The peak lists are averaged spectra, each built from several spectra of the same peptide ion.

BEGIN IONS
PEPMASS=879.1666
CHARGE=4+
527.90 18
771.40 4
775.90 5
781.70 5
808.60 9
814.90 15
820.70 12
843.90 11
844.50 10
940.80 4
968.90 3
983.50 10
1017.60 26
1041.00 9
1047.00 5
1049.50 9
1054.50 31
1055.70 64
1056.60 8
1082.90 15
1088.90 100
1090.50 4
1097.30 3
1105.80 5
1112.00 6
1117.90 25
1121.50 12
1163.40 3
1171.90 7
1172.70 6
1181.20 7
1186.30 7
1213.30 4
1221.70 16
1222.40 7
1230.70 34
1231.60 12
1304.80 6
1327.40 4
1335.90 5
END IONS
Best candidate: YSVDTELVHVEGNEDQYHASSVPIYQSATFK, 0.90
Modified residues: none
Intensity explained: 65%
Bonds covered: 10 of 30
Protein: Cystathionine beta-lyase (str3, O94350)
Organism: Schizosaccharomyces pombe
Residues the ladder does not order: Y1-S2, E6-L7, V8-V10, G12-S21, P23-I24, Y25-K31
Annotated peaks: 844.50: y7, 1054.50: y9, 527.90: y9++, 1121.50: y20++, 1186.30: y21++, 983.50: y26+++, 1017.60: y27+++, 1055.70: y28+++, 1088.90: y29+++, 808.60: b7, 1181.20: b21++, 1230.70: b22++, 1335.90: b24++, 1049.50: b18-H2O++, 1221.70: b22-H2O++

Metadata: Origin (species): Schizosaccharomyces pombe. Fragmented using CID. Low-resolution MS/MS; allow 0.5 m/z on fragment masses.